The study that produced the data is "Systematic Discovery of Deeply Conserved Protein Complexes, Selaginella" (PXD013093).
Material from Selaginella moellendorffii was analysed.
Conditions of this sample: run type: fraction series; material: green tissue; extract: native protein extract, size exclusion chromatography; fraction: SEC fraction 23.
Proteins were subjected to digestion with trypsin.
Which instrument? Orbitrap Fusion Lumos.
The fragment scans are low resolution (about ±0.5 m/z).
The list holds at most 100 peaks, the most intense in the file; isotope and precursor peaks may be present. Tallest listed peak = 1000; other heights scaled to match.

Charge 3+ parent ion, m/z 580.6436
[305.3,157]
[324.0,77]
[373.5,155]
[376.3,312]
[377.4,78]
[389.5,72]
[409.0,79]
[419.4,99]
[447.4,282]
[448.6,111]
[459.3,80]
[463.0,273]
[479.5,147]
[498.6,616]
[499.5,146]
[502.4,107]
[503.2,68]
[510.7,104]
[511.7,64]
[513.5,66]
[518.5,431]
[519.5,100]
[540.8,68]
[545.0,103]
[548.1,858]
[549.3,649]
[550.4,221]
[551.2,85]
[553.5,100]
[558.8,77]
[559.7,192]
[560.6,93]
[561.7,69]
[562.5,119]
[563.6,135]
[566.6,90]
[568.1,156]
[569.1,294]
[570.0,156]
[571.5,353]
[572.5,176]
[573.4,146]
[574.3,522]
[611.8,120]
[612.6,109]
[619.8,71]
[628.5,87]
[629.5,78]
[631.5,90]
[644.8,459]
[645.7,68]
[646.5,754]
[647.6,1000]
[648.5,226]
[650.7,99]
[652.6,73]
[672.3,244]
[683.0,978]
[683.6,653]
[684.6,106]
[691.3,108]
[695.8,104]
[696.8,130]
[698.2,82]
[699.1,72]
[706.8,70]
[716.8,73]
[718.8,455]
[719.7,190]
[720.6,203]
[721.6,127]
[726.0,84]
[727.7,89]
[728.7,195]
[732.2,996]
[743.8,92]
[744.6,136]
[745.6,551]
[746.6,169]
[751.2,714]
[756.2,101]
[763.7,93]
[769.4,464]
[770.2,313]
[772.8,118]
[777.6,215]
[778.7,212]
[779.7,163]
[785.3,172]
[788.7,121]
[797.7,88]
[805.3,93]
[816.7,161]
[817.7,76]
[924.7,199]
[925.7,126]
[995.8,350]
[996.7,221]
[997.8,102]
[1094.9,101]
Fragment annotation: 305.3: y3 +TGK, 376.3: y4 +A, 447.4: y5 +A, 518.5: y6 +A, 646.5: y7 +Q, 324.0: y7(2+), 745.6: y8 +V, 409.0: y9(2+) +A, 502.4: b5, 720.6: b7 +AF, 777.6: b8 +G, 924.7: b9 +F, 463.0: b9(2+), 995.8: b10 +A, 498.6: b10(2+), 548.1: b11(2+) +V, 647.6: b13(2+) +QA, 683.0: b14(2+) +A, 718.8: b15(2+) +A, 797.7: b17(2+) +TG, 628.5: y7-18, 377.4: y4 13C, 448.6: y5 13C, 519.5: y6 13C, 746.6: y8 13C, 925.7: b9 13C, 996.7: b10 13C
Best match: LAM[Oxidation]VAAFGFAVQAAATGK
Chance of being right: 99%
Also possible: -
Modified residues: oxidation on M3
Formula: C79H126N20O22S
Calculated monoisotopic mass: 1738.9076 Da
Precursor error: +0.8 ppm
Matched intensity: 41%
Bond coverage: 11 of 17
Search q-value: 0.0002
Precursor neutral mass: 1738.909 Da